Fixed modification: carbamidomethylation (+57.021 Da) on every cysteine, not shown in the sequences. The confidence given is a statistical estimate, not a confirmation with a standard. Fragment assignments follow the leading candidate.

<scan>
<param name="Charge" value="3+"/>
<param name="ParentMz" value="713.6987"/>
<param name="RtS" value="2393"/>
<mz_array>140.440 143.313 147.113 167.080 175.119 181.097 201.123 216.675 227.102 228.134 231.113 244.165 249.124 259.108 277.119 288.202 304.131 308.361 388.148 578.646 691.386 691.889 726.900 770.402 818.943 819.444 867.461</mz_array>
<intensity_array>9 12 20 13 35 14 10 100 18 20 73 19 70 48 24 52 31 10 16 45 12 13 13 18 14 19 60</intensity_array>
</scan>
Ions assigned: {"175.119": "y1", "201.123": "int(TV)", "227.102": "int(EP)", "249.124": "a2", "259.108": "b2-H2O", "277.119": "b2", "288.202": "y2", "388.148": "b3-H2O", "578.646": "y17³⁺", "691.386": "y13²⁺", "691.889": "y13²⁺ 13C", "726.900": "y14²⁺", "818.943": "y16²⁺", "819.444": "y16²⁺ 13C", "867.461": "y17²⁺"}
Ranking:
1. EFEPPSAGATVTPRPGQEIR | 0.90
Mods: none
Chemical formula: C93H147N27O31
Calculated monoisotopic mass: 2138.0756 Da
Mass error: -0.6 ppm
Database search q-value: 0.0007
Source protein: Endoplasmic reticulum junction formation protein lunapark (LNPK, F6RBJ1)
Position in protein: 148-167

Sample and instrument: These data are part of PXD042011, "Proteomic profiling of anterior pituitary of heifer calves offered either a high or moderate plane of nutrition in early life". Origin (species): Bos taurus. Sample conditions: material: anterior pituitary; time: 21 weeks of age. Protein digestion was performed with trypsin. The mass spectrometer used was Q Exactive HF, with HCD as the fragmentation method.